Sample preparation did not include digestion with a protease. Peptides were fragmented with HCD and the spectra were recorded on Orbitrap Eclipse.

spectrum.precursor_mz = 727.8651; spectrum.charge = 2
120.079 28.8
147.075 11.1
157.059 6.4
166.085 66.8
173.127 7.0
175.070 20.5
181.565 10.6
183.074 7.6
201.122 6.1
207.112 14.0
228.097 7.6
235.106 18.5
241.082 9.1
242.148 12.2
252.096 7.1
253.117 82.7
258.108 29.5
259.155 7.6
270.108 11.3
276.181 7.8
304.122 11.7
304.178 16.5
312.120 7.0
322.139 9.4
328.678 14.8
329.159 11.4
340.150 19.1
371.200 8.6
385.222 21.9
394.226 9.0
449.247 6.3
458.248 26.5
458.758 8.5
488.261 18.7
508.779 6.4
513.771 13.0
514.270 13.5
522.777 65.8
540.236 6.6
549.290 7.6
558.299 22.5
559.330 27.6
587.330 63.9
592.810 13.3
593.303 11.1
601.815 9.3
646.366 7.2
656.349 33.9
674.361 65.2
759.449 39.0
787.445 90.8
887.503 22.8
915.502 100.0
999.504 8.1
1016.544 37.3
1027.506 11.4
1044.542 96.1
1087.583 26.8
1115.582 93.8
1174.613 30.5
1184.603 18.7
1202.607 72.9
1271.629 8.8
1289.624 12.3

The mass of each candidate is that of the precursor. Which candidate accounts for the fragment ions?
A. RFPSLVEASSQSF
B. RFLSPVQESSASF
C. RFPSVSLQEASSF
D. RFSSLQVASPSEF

C
Ion types: b and y; matched: 7 for A, 8 for B, 19 for C and 3 for D.

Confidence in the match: 99%
Peak labels:
  120.079 Imm-F
  147.075 internal SS-CO
  157.059 internal SS-H2O
  166.085 y1
  173.127 internal SL-CO
  175.070 internal SS
  201.122 internal SL
  235.106 y2-H2O
  242.148 internal LQ
  253.117 y2
  258.108 internal QE
  276.181 a2
  304.178 b2
  322.139 y3-H2O
  328.678 b6-H2O 2+
  340.150 y3
  385.222 b7-H2O 2+
  394.226 b7 2+
  449.247 b8-H2O 2+
  458.248 b8 2+
  488.261 b4
  513.771 b9-H2O 2+
  514.270 b9-NH3 2+
  522.777 b9 2+
  540.236 y5
  549.290 b10-H2O 2+
  558.299 b10 2+
  559.330 a5
  587.330 b5
  592.810 b11-H2O 2+
  593.303 b11-NH3 2+
  601.815 b11 2+
  646.366 a6
  656.349 b6-H2O
  674.361 b6
  759.449 a7
  787.445 b7
  887.503 a8
  915.502 b8
  1016.544 a9
  1027.506 b9-NH3
  1044.542 b9
  1087.583 a10
  1115.582 b10
  1174.613 a11
  1184.603 b11-H2O
  1202.607 b11
  1271.629 b12-H2O
  1289.624 b12